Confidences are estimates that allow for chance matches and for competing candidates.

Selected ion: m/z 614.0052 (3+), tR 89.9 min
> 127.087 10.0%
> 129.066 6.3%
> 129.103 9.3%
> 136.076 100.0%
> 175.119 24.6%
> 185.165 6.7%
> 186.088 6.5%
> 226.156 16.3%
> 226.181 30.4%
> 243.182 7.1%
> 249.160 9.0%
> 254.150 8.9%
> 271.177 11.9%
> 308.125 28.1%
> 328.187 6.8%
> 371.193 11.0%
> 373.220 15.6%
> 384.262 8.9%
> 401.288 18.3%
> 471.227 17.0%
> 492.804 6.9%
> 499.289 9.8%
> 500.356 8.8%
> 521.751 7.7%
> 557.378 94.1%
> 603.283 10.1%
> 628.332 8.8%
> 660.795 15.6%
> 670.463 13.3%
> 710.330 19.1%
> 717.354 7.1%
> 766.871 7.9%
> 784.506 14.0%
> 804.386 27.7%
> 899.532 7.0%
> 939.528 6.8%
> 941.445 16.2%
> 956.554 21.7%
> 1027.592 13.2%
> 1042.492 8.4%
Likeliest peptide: [Carbamyl]-KVLDEGQAGDNIGVLLR - low or K[Carbamyl]VLDEGQAGDNIGVLLR - very low
Protein: Elongation factor Tu (tufB, A0A0S4KU72)
Observed mass: 1838.994 Da
Explained peaks for the first candidate:
ion	m/z
y5	557.378
y1	175.119
y9	956.554
y3	401.288
y7	784.506
y6	670.463
y10	1027.592
b2	271.177
b2-H2O^2	127.087
b4	499.289
b2-NH3	254.150
b3	384.262
b5	628.332
y4	500.356
a2	243.182
y8	899.532
y9-NH3	939.528
internal VLD	328.187
internal GQ	186.088
internal AG	129.066

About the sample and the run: The sample comes from Candidatus Nitrospira inopinata. The digest was prepared with trypsin. Fragmentation was carried out by HCD, with Q Exactive HF as the instrument.